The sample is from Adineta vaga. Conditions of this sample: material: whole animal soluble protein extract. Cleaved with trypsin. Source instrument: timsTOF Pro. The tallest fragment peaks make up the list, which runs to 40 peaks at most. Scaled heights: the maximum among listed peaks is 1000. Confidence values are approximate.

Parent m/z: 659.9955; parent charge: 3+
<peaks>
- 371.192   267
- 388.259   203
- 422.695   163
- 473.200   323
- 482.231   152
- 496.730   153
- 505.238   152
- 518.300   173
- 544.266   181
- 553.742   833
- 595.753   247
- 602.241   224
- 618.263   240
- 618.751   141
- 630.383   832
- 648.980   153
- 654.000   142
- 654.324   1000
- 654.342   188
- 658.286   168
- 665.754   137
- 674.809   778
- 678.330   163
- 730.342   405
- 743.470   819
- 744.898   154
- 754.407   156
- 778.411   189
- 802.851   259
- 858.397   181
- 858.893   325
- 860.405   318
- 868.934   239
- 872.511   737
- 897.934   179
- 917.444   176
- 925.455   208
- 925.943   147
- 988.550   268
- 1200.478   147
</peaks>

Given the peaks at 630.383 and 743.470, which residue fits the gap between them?
Gap of 113.087 observed, consistent with residue mass 113.084 for leucine or isoleucine (L/I).

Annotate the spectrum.
388.26 is y3 +QIK, 630.38 is y5 +IE, 743.47 is y6 +I, 872.51 is y7 +E, 925.46 is y15++, 473.20 is b4, 602.24 is b5 +E, 730.34 is b6 +K, 422.70 is b7++ +N, 553.74 is b9++ +FD, 618.26 is b10++ +E, 674.81 is b11++ +I, 654.00 is p-H2O+++, 654.32 is p-NH3+++, 371.19 is int(IEQ)

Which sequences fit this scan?
KDNDEKNFDEIIEQIK, 0.99

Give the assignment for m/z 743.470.
The peak at m/z 743.470 is the ion y6, which here means the last 6 residues (IIEQIK), charge 1+.